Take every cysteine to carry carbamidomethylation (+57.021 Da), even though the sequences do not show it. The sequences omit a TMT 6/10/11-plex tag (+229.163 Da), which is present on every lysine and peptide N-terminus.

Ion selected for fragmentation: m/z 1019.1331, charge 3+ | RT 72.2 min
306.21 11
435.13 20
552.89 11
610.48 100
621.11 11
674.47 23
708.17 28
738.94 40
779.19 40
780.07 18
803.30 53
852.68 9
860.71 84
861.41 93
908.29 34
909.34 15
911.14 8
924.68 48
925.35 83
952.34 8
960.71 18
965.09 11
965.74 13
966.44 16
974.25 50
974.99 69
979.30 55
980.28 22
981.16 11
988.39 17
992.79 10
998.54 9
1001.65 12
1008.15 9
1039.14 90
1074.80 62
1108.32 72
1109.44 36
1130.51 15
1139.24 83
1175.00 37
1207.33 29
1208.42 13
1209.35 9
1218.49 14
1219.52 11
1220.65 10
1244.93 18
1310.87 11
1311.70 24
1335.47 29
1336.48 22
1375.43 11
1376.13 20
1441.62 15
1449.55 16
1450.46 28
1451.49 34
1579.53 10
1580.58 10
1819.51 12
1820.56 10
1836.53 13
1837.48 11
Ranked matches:
* KMQEEDQEEDQVEAEASADEMR: near certain
Modifications: only the fixed ones; Calculated mass: 3054.3800 Da; Intensity explained: 72%; Cleavages seen: 16 of 21; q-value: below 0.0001; Stretches of unproven order: K1-E5, A18-D19
Explained peaks:
435.13,y3
552.89,b5++
610.48,b6++
621.11,y5
674.47,b7++
708.17,y6
738.94,b8++
779.19,y7
780.07,y7 isotope
803.30,b9++
860.71,b10++
908.29,y8
909.34,y8 isotope
925.35,b11++
974.25,b12++
979.30,y9
980.28,y9 isotope
1039.14,b13++
1074.80,b14++
1108.32,y10
1109.44,y10 isotope
1130.51,b15-NH3++ or b15-H2O++
1139.24,b15++
1175.00,b16++
1207.33,y11
1208.42,y11 isotope
1218.49,b17++
1244.93,b18-NH3++ or b18-H2O++
1310.87,b19++
1335.47,y12
1336.48,y12 isotope
1375.43,b20++
1441.62,b21++
1450.46,y13
1579.53,y14
1580.58,y14 isotope
1836.53,y16
1837.48,y16 isotope

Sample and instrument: Sample species: Mus musculus. Protease: trypsin. Ion dissociation was performed by CID. The fragment scans are low resolution (about ±0.5 m/z).